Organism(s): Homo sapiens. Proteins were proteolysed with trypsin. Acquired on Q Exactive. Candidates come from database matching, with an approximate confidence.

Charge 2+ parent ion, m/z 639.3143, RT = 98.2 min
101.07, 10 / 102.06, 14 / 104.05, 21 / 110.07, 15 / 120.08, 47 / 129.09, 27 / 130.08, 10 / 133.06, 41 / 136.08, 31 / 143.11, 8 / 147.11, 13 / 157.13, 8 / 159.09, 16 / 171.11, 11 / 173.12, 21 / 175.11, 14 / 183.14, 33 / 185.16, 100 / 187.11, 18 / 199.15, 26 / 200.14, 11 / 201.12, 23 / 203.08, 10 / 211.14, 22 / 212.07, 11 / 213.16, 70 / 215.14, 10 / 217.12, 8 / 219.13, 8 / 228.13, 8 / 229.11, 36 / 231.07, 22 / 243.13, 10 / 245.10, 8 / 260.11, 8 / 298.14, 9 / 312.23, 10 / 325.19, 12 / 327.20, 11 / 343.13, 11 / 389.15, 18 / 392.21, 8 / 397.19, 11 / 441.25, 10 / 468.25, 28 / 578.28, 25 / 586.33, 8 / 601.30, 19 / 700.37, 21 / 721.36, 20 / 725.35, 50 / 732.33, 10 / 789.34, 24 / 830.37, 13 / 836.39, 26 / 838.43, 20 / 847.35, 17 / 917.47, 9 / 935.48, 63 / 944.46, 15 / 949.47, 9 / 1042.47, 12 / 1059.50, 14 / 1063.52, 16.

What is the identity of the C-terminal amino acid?
Threonine (T).

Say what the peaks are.
219.13 (y2+), 213.16 (b2+), 312.23 (b3+), 601.30 (b5+), 700.37 (b6+), 1059.50 (b9+), 102.06 (y1-H2O+), 201.12 (y2-H2O+), 1042.47 (b9-NH3+), 104.05 (Imm-M)

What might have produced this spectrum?
LVVEC(+57.02)VMNNVT
Assignment confidence: 0.99
Alternative assignments: n/a

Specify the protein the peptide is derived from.
Fatty acid-binding protein 5 (FABP5, Q01469), residues 116 to 126.

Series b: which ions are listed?
b2, b3, b5, b6 and b9.

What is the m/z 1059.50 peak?
It is b9+ at m/z 1059.50: the first 9 residues (LVVECVMNN), charge 1+.